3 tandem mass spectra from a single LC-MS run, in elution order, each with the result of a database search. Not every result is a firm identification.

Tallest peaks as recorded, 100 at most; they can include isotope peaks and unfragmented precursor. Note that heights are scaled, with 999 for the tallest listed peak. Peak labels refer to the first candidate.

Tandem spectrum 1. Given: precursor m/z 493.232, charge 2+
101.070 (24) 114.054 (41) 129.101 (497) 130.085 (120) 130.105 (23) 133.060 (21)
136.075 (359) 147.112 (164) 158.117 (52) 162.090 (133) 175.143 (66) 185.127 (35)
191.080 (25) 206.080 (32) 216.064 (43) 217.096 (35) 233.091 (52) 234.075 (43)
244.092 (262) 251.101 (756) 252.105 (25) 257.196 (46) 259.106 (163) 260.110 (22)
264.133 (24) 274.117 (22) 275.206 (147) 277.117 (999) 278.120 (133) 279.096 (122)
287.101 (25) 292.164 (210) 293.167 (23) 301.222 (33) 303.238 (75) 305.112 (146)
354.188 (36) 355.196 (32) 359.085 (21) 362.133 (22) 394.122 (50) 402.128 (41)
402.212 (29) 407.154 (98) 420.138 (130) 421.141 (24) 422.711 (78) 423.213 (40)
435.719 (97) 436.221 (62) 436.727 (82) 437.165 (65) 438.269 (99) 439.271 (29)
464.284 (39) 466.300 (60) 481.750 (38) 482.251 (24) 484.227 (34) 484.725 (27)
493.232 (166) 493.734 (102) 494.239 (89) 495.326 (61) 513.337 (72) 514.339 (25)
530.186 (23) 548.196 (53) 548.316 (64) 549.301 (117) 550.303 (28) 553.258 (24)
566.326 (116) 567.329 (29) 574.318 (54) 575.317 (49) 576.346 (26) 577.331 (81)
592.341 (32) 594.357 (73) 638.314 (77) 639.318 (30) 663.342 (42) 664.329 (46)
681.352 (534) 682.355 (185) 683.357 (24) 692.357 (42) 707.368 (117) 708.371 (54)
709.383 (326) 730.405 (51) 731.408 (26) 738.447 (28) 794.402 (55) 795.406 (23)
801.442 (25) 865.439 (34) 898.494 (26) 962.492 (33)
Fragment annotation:
147.112	y1 +K
275.206	y2 +K
438.269	y3 +Y
566.326	y4 +Q
681.352	y5 +D
422.711	y6 2+ +Y
305.112	b2 +[Delta:H(2)C(2)]-DY
420.138	b3 +D
548.196	b4 +Q
129.101	y1-H2O
130.085	y1-NH3
257.196	y2-H2O
548.316	y4-H2O
549.301	y4-NH3
663.342	y5-H2O
664.329	y5-NH3
287.101	b2-H2O
402.128	b3-H2O
530.186	b4-H2O
114.054	a1
277.117	a2
484.227	prec-H2O 2+
493.232	prec 2+
407.154	int YDQ
101.070	imm Q
136.075	imm Y
130.105	y1-H2O isotope
278.120	a2 isotope
421.141	b3 isotope
423.213	y6 2+ isotope
439.271	y3 isotope
484.725	prec-H2O 2+ isotope
493.734	prec 2+ isotope
494.239	prec 2+ 2nd isotope
550.303	y4-NH3 isotope
567.329	y4 isotope
682.355	y5 isotope
683.357	y5 2nd isotope
Top candidate: [Delta:H(2)C(2)]-DYDQYKK, toss-up, 60%; else anything else, toss-up, 40%

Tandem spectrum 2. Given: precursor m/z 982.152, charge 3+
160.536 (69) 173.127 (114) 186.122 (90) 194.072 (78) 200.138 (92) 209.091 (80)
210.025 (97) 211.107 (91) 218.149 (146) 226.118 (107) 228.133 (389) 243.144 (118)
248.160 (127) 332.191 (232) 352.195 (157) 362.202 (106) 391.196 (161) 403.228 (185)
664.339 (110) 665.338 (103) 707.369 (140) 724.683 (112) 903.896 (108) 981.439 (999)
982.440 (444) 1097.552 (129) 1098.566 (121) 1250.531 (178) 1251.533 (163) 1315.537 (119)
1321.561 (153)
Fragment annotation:
218.149	y2 +AK
332.191	y3 +N
403.228	y4 +A
664.339	y6 +NF
1250.531	y11
1321.561	y12 +A
228.133	b2 +LN
391.196	b3 +Y
1097.552	b10
211.107	b2-NH3
200.138	a2
186.122	int GK
243.144	int NK
665.338	y6 isotope
1251.533	y11 isotope
Top candidate: LNYSGKGTLYLAVNKANNNEDNFANAK isolated at M+1, very likely, 90%
Modifications: none; Calculated mass: 2942.4522 Da; Matched intensity: 44%; Organism: Flavobacterium johnsoniae

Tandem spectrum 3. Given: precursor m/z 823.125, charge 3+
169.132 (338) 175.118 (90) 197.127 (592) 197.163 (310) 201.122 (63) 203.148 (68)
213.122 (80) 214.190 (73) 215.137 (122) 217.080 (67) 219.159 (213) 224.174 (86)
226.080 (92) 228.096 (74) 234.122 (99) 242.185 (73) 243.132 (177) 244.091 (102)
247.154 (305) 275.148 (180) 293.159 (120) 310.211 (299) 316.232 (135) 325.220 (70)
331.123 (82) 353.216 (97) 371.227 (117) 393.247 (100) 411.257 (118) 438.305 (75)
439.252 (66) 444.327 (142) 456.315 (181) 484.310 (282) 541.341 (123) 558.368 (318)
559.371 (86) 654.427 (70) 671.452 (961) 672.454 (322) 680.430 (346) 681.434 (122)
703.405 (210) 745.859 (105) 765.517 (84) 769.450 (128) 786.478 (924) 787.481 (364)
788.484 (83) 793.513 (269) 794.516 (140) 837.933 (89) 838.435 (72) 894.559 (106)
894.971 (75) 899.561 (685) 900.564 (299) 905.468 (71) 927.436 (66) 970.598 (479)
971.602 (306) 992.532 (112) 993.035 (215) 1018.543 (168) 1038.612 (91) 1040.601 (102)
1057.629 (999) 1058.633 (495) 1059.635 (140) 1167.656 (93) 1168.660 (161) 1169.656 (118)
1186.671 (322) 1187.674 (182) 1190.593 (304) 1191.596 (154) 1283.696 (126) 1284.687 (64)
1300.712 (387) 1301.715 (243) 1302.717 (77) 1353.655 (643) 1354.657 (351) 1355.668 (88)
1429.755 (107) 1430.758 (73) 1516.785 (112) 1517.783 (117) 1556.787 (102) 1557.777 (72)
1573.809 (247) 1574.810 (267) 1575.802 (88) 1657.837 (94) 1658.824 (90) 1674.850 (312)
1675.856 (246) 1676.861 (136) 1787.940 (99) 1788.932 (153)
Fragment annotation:
203.148	y1 +R[Dimethyl]
316.232	y2 +L
444.327	y3 +K
558.368	y4 +N
671.452	y5 +I
786.478	y6 +D
899.561	y7 +I
970.598	y8 +A
1057.629	y9 +S
1186.671	y10 +E
1300.712	y11 +N
1429.755	y12 +E
1516.785	y13 +S
1573.809	y14 +G
1674.850	y15 +T
837.933	y15 2+
1787.940	y16 +I
992.532	y18 2+ +PV
242.185	b2 +KI
371.227	b3 +E
484.310	b4 +L
680.430	b6 +PV
793.513	b7 +I
894.559	b8 +T
1038.612	b10 +GS
1167.656	b11 +E
541.341	y4-NH3
654.427	y5-NH3
769.450	y6-NH3
1040.601	y9-NH3
1168.660	y10-H2O
1283.696	y11-NH3
1556.787	y14-NH3
1657.837	y15-NH3
224.174	b2-H2O
353.216	b3-H2O
214.190	a2
456.315	a4
765.517	a7
169.132	int PV-CO
197.127	int PV
215.137	int IT
217.080	int SE
226.080	int EN-H2O
243.132	int IE
244.091	int EN
310.211	int LPV
331.123	int SEN
411.257	int PVIT
439.252	int ELPV
559.371	y4 isotope
672.454	y5 isotope
681.434	b6 isotope
787.481	y6 isotope
788.484	y6 2nd isotope
794.516	b7 isotope
838.435	y15 2+ isotope
900.564	y7 isotope
971.602	y8 isotope
993.035	y18 2+ isotope
1058.633	y9 isotope
1059.635	y9 2nd isotope
1169.656	y10-H2O isotope
1187.674	y10 isotope
1301.715	y11 isotope
1302.717	y11 2nd isotope
1430.758	y12 isotope
1517.783	y13 isotope
1574.810	y14 isotope
1575.802	y14 2nd isotope
1675.856	y15 isotope
1676.861	y15 2nd isotope
1788.932	y16 isotope
Top candidate: KIELPVITGSENESAIDINKLR[Dimethyl], likely, 70%; else KIELPVITGSENESAIDINK[Dimethyl]LR, long shot, 15%
Too few site-determining ions to place the modification firmly.
Organism: Flavobacterium johnsoniae

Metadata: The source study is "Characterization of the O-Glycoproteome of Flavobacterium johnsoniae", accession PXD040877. The specimen is from Flavobacterium johnsoniae UW101. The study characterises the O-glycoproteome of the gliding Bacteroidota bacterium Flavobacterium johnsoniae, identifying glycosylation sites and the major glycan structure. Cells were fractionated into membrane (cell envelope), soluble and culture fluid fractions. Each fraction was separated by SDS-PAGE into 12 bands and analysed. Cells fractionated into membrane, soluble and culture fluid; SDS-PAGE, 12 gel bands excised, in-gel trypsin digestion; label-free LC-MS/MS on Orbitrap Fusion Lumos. Sample details: strain: UW101; material: soluble fraction; extract: SDS-PAGE gel bands, trypsin digest. Peptides were produced with trypsin as the protease. Measured on Orbitrap Fusion Lumos.